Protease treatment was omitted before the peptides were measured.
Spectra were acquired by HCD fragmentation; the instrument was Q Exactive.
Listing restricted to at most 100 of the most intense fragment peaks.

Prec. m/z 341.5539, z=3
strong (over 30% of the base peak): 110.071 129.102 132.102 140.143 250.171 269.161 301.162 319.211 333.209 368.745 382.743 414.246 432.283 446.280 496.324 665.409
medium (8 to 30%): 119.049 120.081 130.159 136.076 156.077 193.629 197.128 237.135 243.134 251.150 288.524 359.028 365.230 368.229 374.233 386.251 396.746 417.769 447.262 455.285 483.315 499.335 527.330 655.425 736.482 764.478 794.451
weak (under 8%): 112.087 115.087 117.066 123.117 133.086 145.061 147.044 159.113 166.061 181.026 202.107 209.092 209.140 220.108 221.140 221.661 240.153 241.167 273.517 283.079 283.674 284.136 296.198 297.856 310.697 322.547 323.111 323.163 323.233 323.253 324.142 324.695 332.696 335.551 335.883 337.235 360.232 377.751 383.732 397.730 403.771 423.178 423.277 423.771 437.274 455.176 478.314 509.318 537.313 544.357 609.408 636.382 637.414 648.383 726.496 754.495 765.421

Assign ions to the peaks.
y1 132.102
y2 269.161
y3 368.229
y4 496.324
y5 609.408
y8^2 483.315
y8^3 322.547
b2 145.061
b3 301.162
b4 414.246
b5 527.330
b6 655.425
b7 754.495
b7^2 377.751
b8^2 446.280
y2-18 251.150
y4-18 478.314
y4-17^2 240.153
b3-17 284.136
b5-18 509.318
b6-18 637.414
b6-18^2 319.211
b7-18 736.482
b7-18^2 368.745
b8-18^2 437.274
a2 117.066
a4 386.251
a5 499.335
a7 726.496
precursor-18^3 335.551
int VH-28 209.140
int VH 237.135
int KVH 365.230
Imm-H 110.071
Imm-R-17 112.087
precursor-18^3 M+1 335.883

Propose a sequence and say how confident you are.
GSRLIKVHL 0.99